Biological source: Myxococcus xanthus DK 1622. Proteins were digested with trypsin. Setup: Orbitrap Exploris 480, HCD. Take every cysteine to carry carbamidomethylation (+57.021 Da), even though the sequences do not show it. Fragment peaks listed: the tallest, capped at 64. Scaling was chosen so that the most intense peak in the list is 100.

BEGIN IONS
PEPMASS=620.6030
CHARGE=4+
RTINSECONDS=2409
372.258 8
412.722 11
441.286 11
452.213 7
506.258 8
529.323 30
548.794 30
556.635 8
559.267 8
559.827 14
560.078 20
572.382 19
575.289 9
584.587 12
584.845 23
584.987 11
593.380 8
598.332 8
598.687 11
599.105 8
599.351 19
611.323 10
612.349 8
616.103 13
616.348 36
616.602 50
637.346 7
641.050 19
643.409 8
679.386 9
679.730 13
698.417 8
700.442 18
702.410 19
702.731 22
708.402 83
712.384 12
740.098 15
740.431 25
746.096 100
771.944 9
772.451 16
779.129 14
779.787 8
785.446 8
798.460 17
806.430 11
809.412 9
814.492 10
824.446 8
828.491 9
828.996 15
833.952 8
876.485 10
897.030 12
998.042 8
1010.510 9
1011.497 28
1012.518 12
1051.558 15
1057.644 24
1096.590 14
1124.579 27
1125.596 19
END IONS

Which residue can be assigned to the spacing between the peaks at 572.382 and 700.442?
A residue mass of 128.059, that of glutamine (Q), matches the observed gap of 128.060.

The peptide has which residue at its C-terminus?
K (lysine).

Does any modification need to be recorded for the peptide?
Modifications to report: none.

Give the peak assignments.
372.258 [y3]; 572.382 [y5]; 700.442 [y6]; 1057.644 [y9]; 529.323 [y9++]; 593.380 [y10++]; 771.944 [y13++]; 828.491 [y14++]; 897.030 [y15++]; 641.050 [y16+++]; 679.386 [y17+++]; 708.402 [y18+++]; 559.827 [y19++++]; 779.129 [y20+++]; 559.267 [b6]; 824.446 [b8]; 412.722 [b8++]; 833.952 [b15++]; 998.042 [b18++]; 746.096 [b20+++]; 698.417 [y12-H2O++]; 806.430 [b8-H2O]; 616.103 [precursor-H2O++++]; 616.348 [precursor-NH3++++]; 560.078 [y19++++ 13C]; 616.602 [precursor-NH3++++ 13C]; 772.451 [y13++ 13C]; 828.996 [y14++ 13C]

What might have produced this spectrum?
SGVLSDKHLEEVKPFLQSIKPK (99%)